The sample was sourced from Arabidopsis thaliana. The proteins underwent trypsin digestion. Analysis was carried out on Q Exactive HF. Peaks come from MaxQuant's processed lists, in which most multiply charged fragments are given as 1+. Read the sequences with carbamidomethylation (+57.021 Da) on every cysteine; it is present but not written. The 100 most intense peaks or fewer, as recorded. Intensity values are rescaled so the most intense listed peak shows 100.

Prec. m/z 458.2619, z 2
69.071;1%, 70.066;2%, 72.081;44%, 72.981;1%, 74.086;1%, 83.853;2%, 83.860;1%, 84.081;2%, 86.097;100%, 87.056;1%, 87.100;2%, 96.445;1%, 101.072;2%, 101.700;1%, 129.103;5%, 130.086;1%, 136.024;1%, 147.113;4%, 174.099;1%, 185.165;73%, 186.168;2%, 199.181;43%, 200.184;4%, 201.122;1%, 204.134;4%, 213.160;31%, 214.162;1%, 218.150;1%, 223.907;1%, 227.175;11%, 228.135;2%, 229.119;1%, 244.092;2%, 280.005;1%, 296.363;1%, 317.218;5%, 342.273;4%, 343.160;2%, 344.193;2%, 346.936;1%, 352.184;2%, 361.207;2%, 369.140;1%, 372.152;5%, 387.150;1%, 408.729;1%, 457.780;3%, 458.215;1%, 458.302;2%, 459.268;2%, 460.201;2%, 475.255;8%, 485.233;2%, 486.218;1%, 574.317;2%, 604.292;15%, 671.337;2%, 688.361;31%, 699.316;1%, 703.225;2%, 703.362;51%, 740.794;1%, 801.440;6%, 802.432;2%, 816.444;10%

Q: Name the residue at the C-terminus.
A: Lysine, symbol K.

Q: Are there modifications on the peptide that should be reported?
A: Yes. What should be reported: methylation on E6.

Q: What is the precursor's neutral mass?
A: Computed: 914.509 Da. Method: (m/z − 1.00728) × 2.

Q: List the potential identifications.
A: {"VLVENE(me)AK": "high, 90%"}

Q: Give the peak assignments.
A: 72.081: imm V, 84.081: imm K-NH3, 86.097: imm L/I, 87.056: imm N, 87.100: imm L/I+i, 129.103: y_1-H2O, 130.086: y_1-NH3, 147.113: y_1, 185.165: a_2, 186.168: a_2+i, 201.122: y_2-NH3, 213.160: b_2, 214.162: b_2+i, 218.150: y_2, 229.119: int. VE, 244.092: int. EN, 343.160: int. VEN, 352.184: y_6^2, 361.207: y_3, 369.140: int. ENE(me)-H2O, 387.150: int. ENE(me), 408.729: y_7^2, 475.255: y_4, 486.218: int. VENE(me), 604.292: y_5, 703.362: y_6, 816.444: y_7